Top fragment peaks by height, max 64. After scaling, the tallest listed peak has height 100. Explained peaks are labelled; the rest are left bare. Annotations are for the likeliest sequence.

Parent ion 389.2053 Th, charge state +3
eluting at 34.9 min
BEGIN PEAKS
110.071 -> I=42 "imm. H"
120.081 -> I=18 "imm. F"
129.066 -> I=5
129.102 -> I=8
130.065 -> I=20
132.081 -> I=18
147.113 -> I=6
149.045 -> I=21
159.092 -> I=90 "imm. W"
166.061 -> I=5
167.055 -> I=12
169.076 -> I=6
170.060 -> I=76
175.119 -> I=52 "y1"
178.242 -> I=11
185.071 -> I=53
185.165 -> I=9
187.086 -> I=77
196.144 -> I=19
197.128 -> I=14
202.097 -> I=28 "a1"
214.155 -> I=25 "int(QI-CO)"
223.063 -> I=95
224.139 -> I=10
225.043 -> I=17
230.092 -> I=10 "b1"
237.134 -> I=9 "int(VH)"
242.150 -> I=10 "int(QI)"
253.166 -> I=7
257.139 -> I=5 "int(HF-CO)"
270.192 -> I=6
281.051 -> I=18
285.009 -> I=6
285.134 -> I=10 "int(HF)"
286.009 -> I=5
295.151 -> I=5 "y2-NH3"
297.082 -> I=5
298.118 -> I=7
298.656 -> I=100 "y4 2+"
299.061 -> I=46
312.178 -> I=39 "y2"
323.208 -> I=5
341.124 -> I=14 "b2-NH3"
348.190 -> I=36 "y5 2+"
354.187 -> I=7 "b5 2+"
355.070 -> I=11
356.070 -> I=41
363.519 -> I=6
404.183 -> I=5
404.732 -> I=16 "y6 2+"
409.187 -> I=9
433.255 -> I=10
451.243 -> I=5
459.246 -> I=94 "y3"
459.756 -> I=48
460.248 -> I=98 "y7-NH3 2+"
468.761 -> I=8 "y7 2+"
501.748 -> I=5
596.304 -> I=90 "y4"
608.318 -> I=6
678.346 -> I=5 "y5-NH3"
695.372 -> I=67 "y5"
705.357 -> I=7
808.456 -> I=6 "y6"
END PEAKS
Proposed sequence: (carb)-WQIVHFHR, probability 90%
Chemical formula: C55H76N18O11 | Error: -0.0 ppm | Backbone bonds with an ion: 7 of 7 | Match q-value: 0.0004 | Protein match: Calcium/calmodulin-dependent protein kinase type II subunit alpha (CAMK2A, Q9UQM7) | Measured neutral mass: 1164.594 Da

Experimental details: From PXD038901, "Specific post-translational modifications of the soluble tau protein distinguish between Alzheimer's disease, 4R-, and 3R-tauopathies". This one is from Homo sapiens. The sample: material: post mortem brain cortex. The digestion used trypsin. These are HCD spectra acquired on Orbitrap Fusion Lumos.